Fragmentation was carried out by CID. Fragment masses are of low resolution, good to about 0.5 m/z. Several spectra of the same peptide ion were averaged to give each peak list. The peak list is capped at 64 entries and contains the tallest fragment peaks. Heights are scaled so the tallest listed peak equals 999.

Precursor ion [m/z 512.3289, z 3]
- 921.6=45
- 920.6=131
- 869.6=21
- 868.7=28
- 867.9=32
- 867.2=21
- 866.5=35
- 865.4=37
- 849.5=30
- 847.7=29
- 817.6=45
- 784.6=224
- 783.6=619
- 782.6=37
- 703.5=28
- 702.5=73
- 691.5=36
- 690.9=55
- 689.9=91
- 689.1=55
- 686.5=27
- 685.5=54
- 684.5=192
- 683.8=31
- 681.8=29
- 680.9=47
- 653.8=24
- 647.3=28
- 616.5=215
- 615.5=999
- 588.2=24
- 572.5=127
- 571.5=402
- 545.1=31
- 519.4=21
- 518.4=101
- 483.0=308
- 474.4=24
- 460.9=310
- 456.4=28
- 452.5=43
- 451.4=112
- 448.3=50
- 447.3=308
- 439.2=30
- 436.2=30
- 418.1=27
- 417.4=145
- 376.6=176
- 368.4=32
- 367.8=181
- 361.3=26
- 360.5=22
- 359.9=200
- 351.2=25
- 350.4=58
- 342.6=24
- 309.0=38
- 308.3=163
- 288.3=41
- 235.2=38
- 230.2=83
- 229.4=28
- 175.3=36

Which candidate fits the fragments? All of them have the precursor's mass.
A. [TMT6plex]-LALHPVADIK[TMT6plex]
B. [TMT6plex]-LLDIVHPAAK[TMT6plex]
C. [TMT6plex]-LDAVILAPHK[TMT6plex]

[TMT6plex]-LLDIVHPAAK[TMT6plex] (B). Matched fragment ions of the b and y series: 2 for A, 13 for B and 2 for C.

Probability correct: 0.99
Assignments: 615.5 = y4, 783.6 = b5, 571.5 = b3, 460.9 = b6^2+, 447.3 = y2, 483.0 = y7^2+, 784.6 = b5 13C, 616.5 = y4 13C, 684.5 = b4, 376.6 = y5^2+, 308.3 = y4^2+, 920.6 = b6, 572.5 = b3 13C, 518.4 = y3, 685.5 = b4 13C, 448.3 = y2 13C, 921.6 = b6 13C, 545.1 = b8^2+, 456.4 = b2, 519.4 = y3 13C